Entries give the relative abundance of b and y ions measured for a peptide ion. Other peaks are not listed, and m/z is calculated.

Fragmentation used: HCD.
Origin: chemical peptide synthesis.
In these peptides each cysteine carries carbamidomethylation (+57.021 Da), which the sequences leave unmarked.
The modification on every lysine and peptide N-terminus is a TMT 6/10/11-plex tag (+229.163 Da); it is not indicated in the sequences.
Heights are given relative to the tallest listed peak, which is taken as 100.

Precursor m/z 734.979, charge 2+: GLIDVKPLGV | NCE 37
287.192 22 (b1) / 288.192 3 (y3) / 385.245 19 (y4) / 400.276 38 (b2)
513.360 24 (b3) / 542.860 100 (b6++) / 591.387 13 (b7++) / 591.887 5 (y9++)
628.387 91 (b4) / 647.929 37 (b8++) / 676.439 19 (b9++) / 727.455 24 (b5)
742.502 28 (y5) / 841.571 26 (y6) / 956.598 12 (y7) / 1069.682 8 (y8)
1084.713 6 (b6) / 1182.766 2 (y9)

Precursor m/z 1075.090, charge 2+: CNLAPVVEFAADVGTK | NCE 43
376.276 29 (y1) / 390.201 45 (b1) / 477.323 14 (y2) / 504.244 100 (b2)
534.345 33 (y3) / 617.328 73 (b3) / 633.413 34 (y4) / 688.365 60 (b4)
748.440 9 (y5) / 785.418 5 (b5) / 819.477 8 (y6) / 884.486 10 (b6)
890.514 5 (y7) / 983.555 4 (b7) / 1037.583 4 (y8) / 1112.597 3 (b8)
1166.625 3 (y9) / 1259.666 1 (b9) / 1265.694 2 (y10) / 1461.815 2 (y12)

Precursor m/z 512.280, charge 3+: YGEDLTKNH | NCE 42
156.077 70 (y1) / 270.120 14 (y2) / 314.192 3 (y3++) / 364.716 4 (y4++)
393.234 17 (b1) / 421.258 2 (y5++) / 450.255 16 (b2) / 579.298 24 (b3)
627.378 10 (y3) / 633.361 13 (b7++) / 690.382 11 (b8++) / 694.325 100 (b4)
728.425 6 (y4) / 807.409 9 (b5) / 908.456 5 (b6)

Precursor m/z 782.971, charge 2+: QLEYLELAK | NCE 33
358.229 100 (b1) / 376.276 61 (y1) / 447.313 54 (y2) / 471.313 50 (b2)
560.397 55 (y3) / 600.355 92 (b3) / 689.440 50 (y4) / 763.419 67 (b4)
802.524 47 (y5) / 876.503 41 (b5) / 965.587 62 (y6) / 1005.545 70 (b6)
1094.630 40 (y7) / 1118.630 41 (b7) / 1189.667 31 (b8) / 1207.714 58 (y8)

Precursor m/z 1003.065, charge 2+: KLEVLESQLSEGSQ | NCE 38
147.076 31 (y1) / 234.108 20 (y2) / 291.130 10 (y3) / 420.173 5 (y4)
507.205 6 (y5) / 587.428 26 (b1) / 620.289 2 (y6) / 629.395 55 (b7++)
693.424 100 (b8++) / 700.512 12 (b2) / 749.966 25 (b9++) / 793.482 12 (b10++)
829.555 36 (b3) / 858.003 4 (b11++) / 886.514 5 (b12++) / 928.623 28 (b4)
1041.707 21 (b5) / 1170.750 26 (b6) / 1257.782 13 (b7) / 1385.840 13 (b8)
1498.925 4 (b9)

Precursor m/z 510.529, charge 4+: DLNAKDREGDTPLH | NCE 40
156.077 100 (y1) / 269.161 2 (y2) / 345.197 9 (b1) / 366.214 3 (y3)
424.587 2 (b7+++) / 458.281 5 (b2) / 467.261 2 (y4) / 467.601 1 (b8+++)
486.609 2 (b9+++) / 500.813 5 (b5++) / 524.951 73 (b10+++) / 558.327 13 (b6++)
558.633 14 (b11+++) / 572.324 4 (b3) / 590.984 11 (b12+++) / 628.679 6 (b13+++)
643.361 1 (b4) / 786.923 8 (b10++) / 837.447 2 (b11++)

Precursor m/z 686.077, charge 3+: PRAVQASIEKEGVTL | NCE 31
132.102 18 (y1) / 233.150 100 (y2) / 391.248 27 (b5++) / 426.766 27 (b6++)
470.282 73 (b7++) / 526.824 36 (b8++) / 591.346 45 (b9++) / 769.975 27 (b10++)
834.496 27 (b11++) / 863.007 45 (b12++) / 875.540 18 (y6) / 912.541 55 (b13++)
939.557 9 (b7) / 1004.583 18 (y7)

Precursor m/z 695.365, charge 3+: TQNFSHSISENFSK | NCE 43
331.218 24 (b1) / 376.276 52 (y1) / 459.276 40 (b2) / 463.308 58 (y2)
472.743 20 (b6++) / 516.259 23 (b7++) / 572.801 2 (b8++) / 573.319 100 (b3)
610.376 24 (y3) / 616.317 1 (b9++) / 720.388 64 (b4) / 724.419 15 (y4)
807.420 80 (b5) / 853.462 7 (y5) / 940.494 14 (y6) / 944.479 2 (b6)
1053.578 3 (y7) / 1140.610 3 (y8)

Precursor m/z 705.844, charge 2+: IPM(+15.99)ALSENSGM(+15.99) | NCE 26
166.053 56 (y1) / 223.075 51 (y2) / 310.107 38 (y3) / 343.254 45 (b1)
424.150 19 (y4) / 553.192 6 (y5) / 587.342 15 (b3) / 640.224 21 (y6)
658.380 29 (b4) / 753.308 3 (y7) / 771.464 100 (b5) / 824.345 3 (y8)
858.496 48 (b6) / 987.538 67 (b7) / 1068.434 21 (y10) / 1101.581 66 (b8)
1188.613 60 (b9) / 1245.635 40 (b10)

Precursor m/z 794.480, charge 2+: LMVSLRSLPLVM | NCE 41
150.058 18 (y1) / 249.127 28 (y2) / 343.254 100 (b1) / 459.264 25 (y4)
464.786 3 (y8++) / 465.294 63 (b6++) / 474.295 70 (b2) / 508.810 37 (b7++)
565.352 24 (b8++) / 572.348 6 (y5) / 573.363 58 (b3) / 613.878 56 (b9++)
660.395 55 (b4) / 670.420 61 (b10++) / 719.954 18 (b11++) / 773.479 31 (b5)
815.481 7 (y7) / 928.565 6 (y8) / 929.580 9 (b6) / 1015.597 19 (y9)
1016.612 14 (b7) / 1114.665 27 (y10) / 1129.696 4 (b8) / 1245.706 34 (y11)
1339.833 5 (b10)

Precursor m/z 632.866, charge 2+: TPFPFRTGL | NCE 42
132.102 8 (y1) / 189.123 13 (y2) / 290.171 6 (y3) / 331.218 100 (b1)
345.700 3 (y6++) / 428.271 4 (b2) / 446.272 8 (y4) / 488.284 11 (b6++)
567.319 4 (b8++) / 575.339 82 (b3) / 593.341 5 (y5) / 672.392 2 (b4)
690.393 32 (y6) / 819.460 8 (b5) / 837.462 9 (y7) / 934.515 64 (y8)

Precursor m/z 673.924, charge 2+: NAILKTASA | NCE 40
177.087 4 (y2) / 344.213 70 (b1) / 415.250 100 (b2) / 499.842 32 (b5++)
528.334 83 (b3) / 550.366 25 (b6++) / 585.884 16 (b7++) / 629.400 8 (b8++)
641.418 37 (b4) / 706.430 22 (y5) / 819.514 19 (y6) / 932.598 7 (y7)
1003.635 6 (y8)

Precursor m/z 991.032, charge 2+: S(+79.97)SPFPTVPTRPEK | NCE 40
376.276 98 (y1) / 397.169 18 (b1) / 478.790 5 (y6++) / 484.201 3 (b2)
505.318 9 (y2) / 528.324 7 (y7++) / 602.371 100 (y3) / 627.374 28 (y9++)
749.435 31 (y11++) / 758.472 4 (y4) / 792.951 7 (y12++) / 956.573 46 (y6)
1055.641 11 (y7) / 1156.689 6 (y8) / 1253.741 55 (y9) / 1400.810 7 (y10)
1497.863 33 (y11) / 1584.895 8 (y12)

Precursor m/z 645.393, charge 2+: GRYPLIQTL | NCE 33
132.102 10 (y1) / 233.150 23 (y2) / 352.208 1 (b4++) / 361.208 8 (y3)
408.750 19 (b5++) / 443.293 8 (b2) / 465.292 27 (b6++) / 529.321 100 (b7++)
579.845 57 (b8++) / 606.356 7 (b3) / 684.429 6 (y6) / 816.493 8 (b5)
847.492 2 (y7) / 929.577 20 (b6) / 1057.636 12 (b7)